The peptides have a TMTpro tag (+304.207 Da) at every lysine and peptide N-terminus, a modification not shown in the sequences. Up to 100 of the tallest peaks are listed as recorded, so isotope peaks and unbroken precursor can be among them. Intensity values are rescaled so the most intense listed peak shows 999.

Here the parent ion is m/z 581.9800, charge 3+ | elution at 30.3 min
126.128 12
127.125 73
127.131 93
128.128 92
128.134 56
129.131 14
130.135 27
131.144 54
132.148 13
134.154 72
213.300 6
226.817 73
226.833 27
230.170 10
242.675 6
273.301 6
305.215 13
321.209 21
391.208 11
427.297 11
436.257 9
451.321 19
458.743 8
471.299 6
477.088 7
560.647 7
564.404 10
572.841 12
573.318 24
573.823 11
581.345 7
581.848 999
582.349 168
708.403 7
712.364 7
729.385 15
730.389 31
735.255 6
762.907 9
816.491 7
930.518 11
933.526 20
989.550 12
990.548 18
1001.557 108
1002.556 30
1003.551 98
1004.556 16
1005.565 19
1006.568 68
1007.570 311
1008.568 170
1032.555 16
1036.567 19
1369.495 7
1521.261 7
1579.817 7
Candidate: MHHAM(+15.99)HDLK
Confidence: probable
Modifications: oxidation on M5
Chemical formula: C63[13C]14H124N18[15N]4O19S2
Error: -1.4 ppm
Explained intensity: 20%
Bonds covered: 6 of 8
Marked peaks:
- 451.32: y1+
- 564.40: y2+
- 816.49: y4+
- 436.26: b1+
- 573.32: b2+
- 391.21: b4++
- 560.65: prec-CH4SO+++
- 305.22: cleaved tag
- 126.13: tag reporter
- 127.13: tag reporter
- 127.13: tag reporter
- 128.13: tag reporter
- 128.13: tag reporter
- 129.13: tag reporter
- 130.14: tag reporter
- 131.14: tag reporter
- 132.15: tag reporter
- 134.15: tag reporter

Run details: The protein sample was treated with trypsin for digestion. Mass spectrometer: Orbitrap Fusion Lumos.